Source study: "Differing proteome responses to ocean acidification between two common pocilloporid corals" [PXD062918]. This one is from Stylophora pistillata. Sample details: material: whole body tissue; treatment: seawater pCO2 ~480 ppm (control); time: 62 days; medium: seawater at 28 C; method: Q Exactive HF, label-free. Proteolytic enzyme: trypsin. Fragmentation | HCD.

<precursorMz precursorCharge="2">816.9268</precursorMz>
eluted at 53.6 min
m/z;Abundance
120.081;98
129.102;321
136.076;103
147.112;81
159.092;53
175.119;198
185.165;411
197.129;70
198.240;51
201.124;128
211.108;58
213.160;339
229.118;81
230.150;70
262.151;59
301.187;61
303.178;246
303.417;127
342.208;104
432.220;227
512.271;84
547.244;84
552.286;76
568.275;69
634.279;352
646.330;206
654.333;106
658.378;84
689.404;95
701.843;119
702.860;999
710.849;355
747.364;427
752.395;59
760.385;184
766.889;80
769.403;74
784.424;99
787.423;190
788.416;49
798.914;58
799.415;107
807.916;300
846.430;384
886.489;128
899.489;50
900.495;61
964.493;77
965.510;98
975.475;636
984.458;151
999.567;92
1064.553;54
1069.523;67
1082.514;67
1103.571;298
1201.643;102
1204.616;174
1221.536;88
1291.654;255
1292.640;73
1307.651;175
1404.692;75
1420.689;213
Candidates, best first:
* LVESTKEVLSDEQR (confident)
Formula: C68H117N19O27 | Bond coverage: 13 of 13 | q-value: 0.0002 | Source protein: 14-3-3 protein beta/alpha-A (ywhaba, A0A2B4SPP9) | Taxon: Stylophora pistillata | Neutral mass: 1631.839 Da | Residues the ladder does not order: none
Interpreted peaks:
- y1, 175.119
- a2, 185.165
- int LS, 201.124
- int VE-18, 211.108
- b2, 213.160
- int VE, 229.118
- int TK, 230.150
- y2, 303.178
- y3, 432.220
- b5-18, 512.271
- y4, 547.244
- y9^2+, 552.286
- y5, 634.279
- y11^2+, 646.330
- b6, 658.378
- y12-18^2+, 701.843
- y12^2+, 710.849
- y6, 747.364
- y13^2+, 760.385
- b7-18, 769.403
- b7, 787.423
- parent-18^2+, 807.916
- y7, 846.430
- b8, 886.489
- y8, 975.475
- b9, 999.567
- y9, 1103.571
- y10, 1204.616
- y11, 1291.654
- y12, 1420.689